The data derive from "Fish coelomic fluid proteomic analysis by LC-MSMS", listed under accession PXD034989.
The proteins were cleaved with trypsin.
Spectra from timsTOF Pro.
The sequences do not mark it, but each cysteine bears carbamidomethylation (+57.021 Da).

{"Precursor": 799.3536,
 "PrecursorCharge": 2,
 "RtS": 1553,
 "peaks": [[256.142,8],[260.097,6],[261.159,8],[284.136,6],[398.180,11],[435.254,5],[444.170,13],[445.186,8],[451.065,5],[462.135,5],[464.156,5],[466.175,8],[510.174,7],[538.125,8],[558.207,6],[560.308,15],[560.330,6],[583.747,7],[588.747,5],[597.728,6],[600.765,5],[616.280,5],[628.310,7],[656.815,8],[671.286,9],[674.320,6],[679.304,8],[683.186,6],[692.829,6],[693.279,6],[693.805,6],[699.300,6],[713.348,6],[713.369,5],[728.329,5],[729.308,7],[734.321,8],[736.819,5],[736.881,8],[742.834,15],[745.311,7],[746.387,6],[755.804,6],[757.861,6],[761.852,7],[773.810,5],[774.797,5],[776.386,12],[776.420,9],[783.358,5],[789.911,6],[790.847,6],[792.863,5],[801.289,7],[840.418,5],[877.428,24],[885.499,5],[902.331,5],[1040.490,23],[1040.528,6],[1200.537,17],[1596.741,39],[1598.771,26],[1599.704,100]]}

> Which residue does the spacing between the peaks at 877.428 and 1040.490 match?
Observed 163.062, residue mass 163.063, matched to tyrosine (Y).

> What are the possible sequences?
{"GGPWCYTTDQEKR": 0.99}

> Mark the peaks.
b4 at 398.18, internal-PWC at 444.17, internal-WCY at 510.17, b5 at 558.21, y4 at 560.31, y9(2+) at 600.77, y10(2+) at 693.81, y6 at 776.39, prec-17(2+) at 790.85, y7 at 877.43, y8 at 1040.49, y9 at 1200.54

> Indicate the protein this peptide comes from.
Plasminogen (LOC113114833, A0A6P6QW07, Carassius auratus), residues 167 to 179 (not unique: other genes encoding it, 11).

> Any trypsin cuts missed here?
missed=1; after K12.

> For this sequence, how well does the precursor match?
The error is -4.0 ppm, given a calculated m/z of 799.3568.